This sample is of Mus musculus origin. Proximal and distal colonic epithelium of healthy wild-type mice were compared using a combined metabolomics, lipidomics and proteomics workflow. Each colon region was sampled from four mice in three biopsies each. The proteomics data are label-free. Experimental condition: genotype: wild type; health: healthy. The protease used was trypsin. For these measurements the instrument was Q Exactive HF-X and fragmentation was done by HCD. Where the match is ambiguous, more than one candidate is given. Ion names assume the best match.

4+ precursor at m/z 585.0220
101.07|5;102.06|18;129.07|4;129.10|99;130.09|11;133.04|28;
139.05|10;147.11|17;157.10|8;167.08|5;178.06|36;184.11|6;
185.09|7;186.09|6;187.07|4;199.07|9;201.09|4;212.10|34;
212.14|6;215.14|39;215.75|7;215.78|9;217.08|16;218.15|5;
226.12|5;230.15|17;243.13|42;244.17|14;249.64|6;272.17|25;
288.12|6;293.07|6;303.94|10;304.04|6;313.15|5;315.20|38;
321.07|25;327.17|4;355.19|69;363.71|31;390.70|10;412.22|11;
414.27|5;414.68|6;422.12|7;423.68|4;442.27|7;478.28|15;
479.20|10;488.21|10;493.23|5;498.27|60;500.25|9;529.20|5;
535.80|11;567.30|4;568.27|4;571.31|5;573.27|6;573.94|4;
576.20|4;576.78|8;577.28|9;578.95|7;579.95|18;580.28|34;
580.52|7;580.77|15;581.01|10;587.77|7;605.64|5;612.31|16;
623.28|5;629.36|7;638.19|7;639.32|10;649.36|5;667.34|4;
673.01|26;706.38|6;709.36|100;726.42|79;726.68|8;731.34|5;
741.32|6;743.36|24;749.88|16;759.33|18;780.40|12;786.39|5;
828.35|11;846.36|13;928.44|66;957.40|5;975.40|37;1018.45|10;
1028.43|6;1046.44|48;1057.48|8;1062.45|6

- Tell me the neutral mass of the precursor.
  First m/z − 1.00728, then × 4: 2336.059 Da.

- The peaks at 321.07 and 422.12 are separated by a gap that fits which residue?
  They sit 101.05 apart, and that matches threonine (T) (residue mass 101.05).

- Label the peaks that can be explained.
  y1-H2O = 129.10; y7 = 726.42; y3 = 315.20; y7²⁺ = 363.71; a1 = 133.04; y18³⁺ = 673.01; b2 = 321.07; y1 = 147.11; precursor-NH3⁴⁺ = 580.77; y9²⁺ = 478.28; y10²⁺ = 535.80; int PSQV = 412.22; y1-NH3 = 130.09; y17³⁺ = 639.32; precursor-H2O⁴⁺ = 580.52; y6 = 629.36; b3 = 422.12; b5 = 638.19; a2 = 293.07; y13²⁺ = 706.38; y14²⁺ = 786.39; int PSQ = 313.15; y4 = 414.27; y2 = 218.15; imm(Q) = 101.07; y12²⁺ = 649.36; y16³⁺ = 605.64; b9-NH3²⁺ = 576.20; y15³⁺ = 567.30

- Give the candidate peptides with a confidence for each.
    C(+57.02)C(+57.02)TTDKC(+57.02)NQVDTKPSQVPAK (secure, 99%)